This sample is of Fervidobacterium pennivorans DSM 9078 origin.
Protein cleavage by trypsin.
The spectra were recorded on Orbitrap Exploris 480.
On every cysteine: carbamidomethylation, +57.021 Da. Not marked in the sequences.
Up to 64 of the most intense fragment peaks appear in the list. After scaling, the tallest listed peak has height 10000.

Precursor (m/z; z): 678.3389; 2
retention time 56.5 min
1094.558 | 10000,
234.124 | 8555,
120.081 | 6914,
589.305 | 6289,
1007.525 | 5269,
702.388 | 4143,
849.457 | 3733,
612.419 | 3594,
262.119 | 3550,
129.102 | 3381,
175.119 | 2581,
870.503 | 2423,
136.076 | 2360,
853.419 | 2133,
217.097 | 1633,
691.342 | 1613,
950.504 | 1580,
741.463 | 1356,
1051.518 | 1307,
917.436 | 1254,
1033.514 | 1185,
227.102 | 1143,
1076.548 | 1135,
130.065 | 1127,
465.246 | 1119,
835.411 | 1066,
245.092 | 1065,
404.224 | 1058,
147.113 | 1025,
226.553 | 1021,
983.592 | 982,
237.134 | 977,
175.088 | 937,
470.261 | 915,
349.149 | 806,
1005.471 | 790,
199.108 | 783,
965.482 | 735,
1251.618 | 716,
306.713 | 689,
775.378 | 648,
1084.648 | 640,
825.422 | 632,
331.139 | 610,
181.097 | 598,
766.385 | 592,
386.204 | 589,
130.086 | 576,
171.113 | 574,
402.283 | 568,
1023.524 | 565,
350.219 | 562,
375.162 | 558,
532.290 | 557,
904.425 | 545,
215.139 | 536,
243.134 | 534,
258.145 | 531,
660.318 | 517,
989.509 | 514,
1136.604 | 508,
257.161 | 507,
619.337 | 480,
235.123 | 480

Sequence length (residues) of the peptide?
Its length is 13 residues.

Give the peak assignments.
y1 (175.119) | y4 (404.224) | y6 (589.305) | y7 (702.388) | y8 (849.457) | y9 (950.504) | y10 (1007.525) | y11 (1094.558) | b2 (262.119) | b3 (349.149) | y10-18 (989.509) | y11-18 (1076.548) | b2-17 (245.092) | b3-18 (331.139) | a2 (234.124) | LG internal (171.113) | LGQS internal (386.204) | imm. F (120.081)

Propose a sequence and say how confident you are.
{"NFSGTFLGQSAAR": "99%"}
Probably co-isolated: VHIDPEPELTEEEIEQK (3+), giving y1 (147.113) | b2 (237.134) | b3 (350.219) | b4 (465.246) | b6 (691.342) | y6 (775.378) | y7 (904.425) | b8 (917.436) | y8 (1005.471)